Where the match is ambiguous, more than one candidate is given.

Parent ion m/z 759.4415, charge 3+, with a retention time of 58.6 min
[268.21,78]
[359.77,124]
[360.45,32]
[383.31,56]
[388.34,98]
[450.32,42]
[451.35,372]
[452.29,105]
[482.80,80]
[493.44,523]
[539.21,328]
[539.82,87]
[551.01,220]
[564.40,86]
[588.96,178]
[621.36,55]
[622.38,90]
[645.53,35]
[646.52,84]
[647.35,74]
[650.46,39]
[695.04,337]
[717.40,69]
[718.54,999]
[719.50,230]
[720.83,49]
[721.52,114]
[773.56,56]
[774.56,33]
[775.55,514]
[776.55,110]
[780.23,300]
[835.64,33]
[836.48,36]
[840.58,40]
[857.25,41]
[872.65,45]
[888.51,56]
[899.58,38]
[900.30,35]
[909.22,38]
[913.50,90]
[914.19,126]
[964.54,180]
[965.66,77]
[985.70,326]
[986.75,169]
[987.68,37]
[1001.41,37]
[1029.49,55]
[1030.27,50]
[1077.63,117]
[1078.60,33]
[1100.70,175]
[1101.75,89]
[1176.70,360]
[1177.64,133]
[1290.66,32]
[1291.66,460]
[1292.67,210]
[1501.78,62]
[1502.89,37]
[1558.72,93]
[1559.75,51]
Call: (+304.21)-M(+15.99)GLVDQLVDPLGPGIK(+304.21)
Match confidence: near certain, 99%
Modified residues: an iTRAQ 8-plex tag on the N-terminus, oxidation on M1 and an iTRAQ 8-plex tag on K16 | Formula: C88[13C]14H174N24[15N]2O29S | Mass error: -2.0 ppm | Explained intensity: 79% | Observed mass: 2275.303 Da | Stretches of unproven order: M1-L3, V4-D5
Peak labels: y1 at 451.35 | y2 at 564.40 | y3 at 621.36 | y4 at 718.54 | y4++ at 359.77 | y5 at 775.55 | y5++ at 388.34 | y6 at 888.51 | y7 at 985.70 | y7++ at 493.44 | y8 at 1100.70 | y8++ at 551.01 | y11++ at 720.83 | b3 at 622.38 | b5 at 836.48 | b6 at 964.54 | b6++ at 482.80 | b7 at 1077.63 | b8 at 1176.70 | b8++ at 588.96 | b9 at 1291.66 | b9++ at 646.52 | b10++ at 695.04 | b11 at 1501.78 | b12++ at 780.23 | b14++ at 857.25 | b15++ or y15++ at 913.50 | y4 isotope at 719.50 | y5 isotope at 776.55 | b6 isotope at 965.66 | y7 isotope at 986.75 | b7 isotope at 1078.60 | y8 isotope at 1101.75 | b8 isotope at 1177.64 | b9 isotope at 1292.67 | b11 isotope at 1502.89

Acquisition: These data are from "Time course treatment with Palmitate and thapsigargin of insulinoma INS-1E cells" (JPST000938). Sample organism: Rattus rattus. Digested with trypsin. Run on LTQ Orbitrap Velos, fragmented with CID. MS2 resolution: low (0.5 m/z tolerance).